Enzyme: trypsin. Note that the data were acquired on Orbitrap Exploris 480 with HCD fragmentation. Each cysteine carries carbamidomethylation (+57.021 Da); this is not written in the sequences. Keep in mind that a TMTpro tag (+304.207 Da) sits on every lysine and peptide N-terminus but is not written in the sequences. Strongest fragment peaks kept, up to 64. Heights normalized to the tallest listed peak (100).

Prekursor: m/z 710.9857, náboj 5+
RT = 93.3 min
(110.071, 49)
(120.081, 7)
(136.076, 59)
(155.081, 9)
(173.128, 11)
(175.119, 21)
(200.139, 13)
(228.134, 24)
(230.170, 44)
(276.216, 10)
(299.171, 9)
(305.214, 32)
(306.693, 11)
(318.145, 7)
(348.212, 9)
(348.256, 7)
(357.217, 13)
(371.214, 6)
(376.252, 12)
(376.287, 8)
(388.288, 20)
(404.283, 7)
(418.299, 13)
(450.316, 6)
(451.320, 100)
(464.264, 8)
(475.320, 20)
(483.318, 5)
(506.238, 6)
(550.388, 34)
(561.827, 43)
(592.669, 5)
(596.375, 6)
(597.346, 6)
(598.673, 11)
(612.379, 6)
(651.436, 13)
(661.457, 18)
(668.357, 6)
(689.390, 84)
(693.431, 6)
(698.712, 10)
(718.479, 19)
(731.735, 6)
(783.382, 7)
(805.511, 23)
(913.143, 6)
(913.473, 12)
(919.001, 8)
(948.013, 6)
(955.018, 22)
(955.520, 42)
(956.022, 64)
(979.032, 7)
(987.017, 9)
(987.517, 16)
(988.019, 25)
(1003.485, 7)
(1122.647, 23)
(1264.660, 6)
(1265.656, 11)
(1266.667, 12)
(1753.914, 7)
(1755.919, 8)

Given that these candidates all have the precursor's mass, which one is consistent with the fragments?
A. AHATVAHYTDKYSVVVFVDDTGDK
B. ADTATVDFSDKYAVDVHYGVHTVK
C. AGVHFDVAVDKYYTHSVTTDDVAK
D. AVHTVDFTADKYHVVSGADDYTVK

(D)
Compare the matched b and y ions: 2 for A, 4 for B, 3 for C and 14 for D.

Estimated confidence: 99%
Matched peaks:
y1 +K: 451.320
y2 +V: 550.388
y3 +T: 651.436
b1 +A: 376.252
b2 +V: 475.320
b3 +H: 612.379
b3++: 306.693
b4++ +T: 357.217
b6++ +VD: 464.264
b11+++: 598.673
b12++ +Y: 979.032
b13+++ +H: 698.712
b14+++ +V: 731.735
b20+++: 913.143
b4-H2O++: 348.212
a1: 348.256
imm(H): 110.071
imm(F): 120.081
imm(Y): 136.076
intact tag: 305.214
b20+++ 13C: 913.473